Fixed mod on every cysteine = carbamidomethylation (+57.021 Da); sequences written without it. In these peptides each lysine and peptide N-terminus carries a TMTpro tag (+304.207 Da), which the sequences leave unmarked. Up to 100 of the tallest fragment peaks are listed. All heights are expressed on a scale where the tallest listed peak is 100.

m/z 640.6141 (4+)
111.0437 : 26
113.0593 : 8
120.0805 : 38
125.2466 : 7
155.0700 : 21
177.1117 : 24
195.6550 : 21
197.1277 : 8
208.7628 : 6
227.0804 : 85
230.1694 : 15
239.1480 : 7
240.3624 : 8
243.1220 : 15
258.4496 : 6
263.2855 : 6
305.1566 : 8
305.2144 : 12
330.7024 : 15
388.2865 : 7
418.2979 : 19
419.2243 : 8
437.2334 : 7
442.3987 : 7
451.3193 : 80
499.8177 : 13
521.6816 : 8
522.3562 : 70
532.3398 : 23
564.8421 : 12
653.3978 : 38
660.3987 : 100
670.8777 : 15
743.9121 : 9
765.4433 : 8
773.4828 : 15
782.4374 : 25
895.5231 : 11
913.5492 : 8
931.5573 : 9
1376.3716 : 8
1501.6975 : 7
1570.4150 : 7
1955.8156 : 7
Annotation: imm F 120.0805; intact tag 305.2144; b1 418.2979; y1 451.3193; y2 522.3562; b2 532.3398; y3 653.3978; b3 660.3987; b4 773.4828; y4 782.4374; y5 895.5231; b6-H2O 913.5492; b6 931.5573
Shortlist: {"INQIGTLTETFAAIEMAK": 0.99}
Mods: only the fixed ones
Backbone bonds with an ion: 10 of 17
Neutral mass: 2558.427 Da
Order not shown by the fragments: G5-T6, L7-A13

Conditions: Protease for the digest: trypsin. Mass spectrometer used: Orbitrap Exploris 480. Fragment peaks have been charge-reduced to 1+ wherever their charge could be determined.